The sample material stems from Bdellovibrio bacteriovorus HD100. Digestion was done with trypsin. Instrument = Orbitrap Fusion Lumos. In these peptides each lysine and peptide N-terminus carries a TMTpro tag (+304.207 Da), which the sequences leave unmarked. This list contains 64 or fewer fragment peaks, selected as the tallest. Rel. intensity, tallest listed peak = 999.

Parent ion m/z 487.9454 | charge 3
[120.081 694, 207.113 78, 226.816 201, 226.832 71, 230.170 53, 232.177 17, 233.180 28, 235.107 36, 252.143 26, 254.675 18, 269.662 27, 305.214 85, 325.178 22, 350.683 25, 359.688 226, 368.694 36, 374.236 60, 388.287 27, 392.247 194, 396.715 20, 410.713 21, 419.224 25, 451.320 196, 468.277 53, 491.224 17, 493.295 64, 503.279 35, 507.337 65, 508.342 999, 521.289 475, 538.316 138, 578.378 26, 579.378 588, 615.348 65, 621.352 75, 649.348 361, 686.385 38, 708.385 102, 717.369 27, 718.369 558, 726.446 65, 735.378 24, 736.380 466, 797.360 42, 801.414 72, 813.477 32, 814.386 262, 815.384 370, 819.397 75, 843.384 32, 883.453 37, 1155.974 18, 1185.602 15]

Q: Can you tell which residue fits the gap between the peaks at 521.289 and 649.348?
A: The spacing of 128.059 matches glutamine (Q), whose residue mass is 128.059.

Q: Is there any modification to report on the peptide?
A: No.

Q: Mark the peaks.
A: 451.32 y1 +K, 508.34 y2 +G, 254.68 y2 2+, 579.38 y3 +A, 726.45 y4 +F, 813.48 y5 +S, 392.25 b1 +S, 521.29 b2 +E, 649.35 b3 +Q, 736.38 b4 +S, 883.45 b5 +F, 503.28 b2-H2O, 718.37 b4-H2O, 493.30 a2, 621.35 a3, 708.39 a4, 207.11 SF-CO internal, 235.11 SF internal, 120.08 Imm-F, 305.21 intact tag

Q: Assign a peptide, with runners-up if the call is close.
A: SEQSFAGK, probability 99%

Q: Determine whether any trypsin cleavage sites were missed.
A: No missed sites.

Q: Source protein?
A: Arginine N-succinyltransferase (astA, Q6MRF7), residues 42 to 49.